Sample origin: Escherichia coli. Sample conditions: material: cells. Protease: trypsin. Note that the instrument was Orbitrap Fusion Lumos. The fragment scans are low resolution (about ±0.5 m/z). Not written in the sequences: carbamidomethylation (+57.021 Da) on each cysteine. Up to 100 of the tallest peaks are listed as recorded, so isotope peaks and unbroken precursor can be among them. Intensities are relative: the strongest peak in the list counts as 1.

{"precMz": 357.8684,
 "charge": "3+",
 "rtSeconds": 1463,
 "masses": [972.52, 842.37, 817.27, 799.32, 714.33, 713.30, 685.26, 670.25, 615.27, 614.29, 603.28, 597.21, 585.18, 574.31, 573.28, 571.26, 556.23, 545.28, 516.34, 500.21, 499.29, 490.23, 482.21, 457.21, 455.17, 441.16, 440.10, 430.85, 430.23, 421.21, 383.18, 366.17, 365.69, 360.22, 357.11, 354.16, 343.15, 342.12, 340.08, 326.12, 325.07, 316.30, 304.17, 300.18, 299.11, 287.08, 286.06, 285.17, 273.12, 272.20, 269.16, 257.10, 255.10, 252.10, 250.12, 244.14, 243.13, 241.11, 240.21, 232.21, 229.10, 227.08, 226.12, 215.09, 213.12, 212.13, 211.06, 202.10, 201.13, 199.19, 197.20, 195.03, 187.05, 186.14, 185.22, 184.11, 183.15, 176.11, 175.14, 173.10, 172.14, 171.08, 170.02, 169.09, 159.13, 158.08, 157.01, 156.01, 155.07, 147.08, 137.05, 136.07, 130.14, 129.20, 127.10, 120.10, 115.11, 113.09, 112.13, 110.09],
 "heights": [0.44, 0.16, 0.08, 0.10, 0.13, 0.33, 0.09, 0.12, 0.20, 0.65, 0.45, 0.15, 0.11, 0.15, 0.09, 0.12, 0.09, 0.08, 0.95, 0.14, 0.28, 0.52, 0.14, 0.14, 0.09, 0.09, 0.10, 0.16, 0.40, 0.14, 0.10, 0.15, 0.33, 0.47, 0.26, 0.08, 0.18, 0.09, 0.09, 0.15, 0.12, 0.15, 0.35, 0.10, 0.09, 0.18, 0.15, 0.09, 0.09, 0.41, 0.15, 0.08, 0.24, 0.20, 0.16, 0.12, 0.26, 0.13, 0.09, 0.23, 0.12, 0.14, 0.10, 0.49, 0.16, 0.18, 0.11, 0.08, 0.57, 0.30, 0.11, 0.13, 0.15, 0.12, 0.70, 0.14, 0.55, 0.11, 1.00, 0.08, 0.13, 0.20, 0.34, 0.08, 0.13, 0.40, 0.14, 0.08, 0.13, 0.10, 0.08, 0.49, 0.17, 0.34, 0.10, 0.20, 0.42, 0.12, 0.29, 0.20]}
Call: VLEVDRQGR (confidence 99%)
Modifications: none
Formula: C44H78N16O15
Monoisotopic mass: 1070.5833 Da
Precursor mass error: +0.1 ppm
Explained intensity: 23%
Protein match: Polyribonucleotide nucleotidyltransferase (pnp, Q8X9M3)
Position in protein: 676-684
Protein's organism: Escherichia coli
Neutral mass: 1070.583 Da
Ions assigned: 175.14 -> y1+, 185.22 -> a2+, 232.21 -> y2+, 316.30 -> y5++, 342.12 -> b3+ or y3-H2O+, 360.22 -> y3+, 365.69 -> y6++, 430.23 -> y7++, 516.34 -> y4+, 556.23 -> b5+, 972.52 -> y8+